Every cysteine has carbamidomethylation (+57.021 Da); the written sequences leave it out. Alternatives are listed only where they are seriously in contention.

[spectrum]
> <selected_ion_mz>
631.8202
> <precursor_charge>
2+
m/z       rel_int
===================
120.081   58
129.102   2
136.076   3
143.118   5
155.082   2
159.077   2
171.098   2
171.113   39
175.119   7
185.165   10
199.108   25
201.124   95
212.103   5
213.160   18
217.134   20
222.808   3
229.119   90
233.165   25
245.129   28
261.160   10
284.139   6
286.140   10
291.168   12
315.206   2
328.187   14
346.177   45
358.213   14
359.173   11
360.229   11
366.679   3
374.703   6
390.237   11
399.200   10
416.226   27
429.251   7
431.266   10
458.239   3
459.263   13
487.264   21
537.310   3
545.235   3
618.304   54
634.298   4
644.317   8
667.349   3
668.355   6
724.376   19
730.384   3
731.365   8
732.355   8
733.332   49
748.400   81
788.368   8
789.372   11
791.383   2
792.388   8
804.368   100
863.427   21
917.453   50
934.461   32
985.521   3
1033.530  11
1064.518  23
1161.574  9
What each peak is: 175.119: y1+ +R, 416.226: y4+ +PSG, 487.264: y5+ +A, 618.304: y6+ +M, 733.332: y7+ +D, 804.368: y8+ +A, 917.453: y9+ +L, 1064.518: y10+ +F, 1161.574: y11+ +P, 199.108: b2+ +TP, 346.177: b3+ +F, 459.263: b4+ +L, 399.200: y4-NH3+, 171.113: a2+, 431.266: a4+, 217.134: internal PF-CO, 233.165: internal FL-CO, 245.129: internal PF, 261.160: internal FL, 358.213: internal PFL, 429.251: internal PFLA, 120.081: imm(F)
Suggested sequence: TPFLADMAPSGR - probable
PTMs: none; Molecular formula: C55H87N15O17S; Monoisotopic mass: 1261.6125 Da; Precursor error: +10.6 ppm; Matched intensity: 53%; Bonds covered: 9 of 11; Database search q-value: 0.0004; Protein: dihydroxy-acid dehydratase (SMACR_02039, A0A8S8ZSF6); Precursor neutral mass: 1261.626 Da; Order not fixed by the main ion series: P9-G11

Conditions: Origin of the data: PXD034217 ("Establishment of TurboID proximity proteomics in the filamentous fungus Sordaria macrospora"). The sample was sourced from Sordaria macrospora. The sample: material: mycelium; medium: Sordaria Westergaard's medium with 50 nM biotin and 40 mg/L arginine; time: 4 days growth; treatment: biotin boost 10 µM, 30 min; extract: biotin affinity purification (Strep-Tactin). The peptides come from proteins digested with trypsin. Spectrometer: Q Exactive HF. Peaks come from MaxQuant's processed lists, in which most multiply charged fragments are given as 1+.